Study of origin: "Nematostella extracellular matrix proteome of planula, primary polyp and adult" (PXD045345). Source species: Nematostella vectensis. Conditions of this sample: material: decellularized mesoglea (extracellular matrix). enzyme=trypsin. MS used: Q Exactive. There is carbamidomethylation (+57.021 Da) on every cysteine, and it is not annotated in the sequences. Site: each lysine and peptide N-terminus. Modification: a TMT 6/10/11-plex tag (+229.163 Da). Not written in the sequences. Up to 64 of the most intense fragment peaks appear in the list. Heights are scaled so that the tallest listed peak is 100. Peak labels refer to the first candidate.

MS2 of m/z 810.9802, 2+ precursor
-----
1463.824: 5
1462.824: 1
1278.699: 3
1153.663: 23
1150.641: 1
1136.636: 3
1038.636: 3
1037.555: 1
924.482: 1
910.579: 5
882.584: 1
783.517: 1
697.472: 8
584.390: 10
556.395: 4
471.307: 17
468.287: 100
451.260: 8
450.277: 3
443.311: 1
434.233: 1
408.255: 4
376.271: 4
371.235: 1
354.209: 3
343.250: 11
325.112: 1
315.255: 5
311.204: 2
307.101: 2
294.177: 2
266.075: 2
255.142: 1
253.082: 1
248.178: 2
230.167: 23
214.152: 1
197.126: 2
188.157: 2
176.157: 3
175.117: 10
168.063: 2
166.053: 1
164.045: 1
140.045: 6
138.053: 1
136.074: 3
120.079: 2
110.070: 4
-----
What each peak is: y1 (175.117), y3 (371.235), y4 (468.287), y8 (924.482), y9 (1037.555), y10 (1150.641), y11 (1278.699), b1 (343.250), b2 (471.307), b3 (584.390), b4 (697.472), b6 (910.579), b7 (1038.636), b8 (1153.663), y3-NH3 (354.209), y4-H2O (450.277), y4-NH3 (451.260), b8-NH3 (1136.636), a1 (315.255), a2 (443.311), a3 (556.395), a6 (882.584), int PV (197.126), int PPV (294.177), intact tag (230.167)
Likeliest peptide: IQILNVQDPPVR
Confidence: 0.99
Other possibilities: n/a
Elemental formula: C70[13C]4H126N19[15N]O20
Calculated monoisotopic mass: 1619.9562 Da
Mass error: -6.4 ppm
Bonds covered: 9 of 11
Precursor neutral mass: 1619.946 Da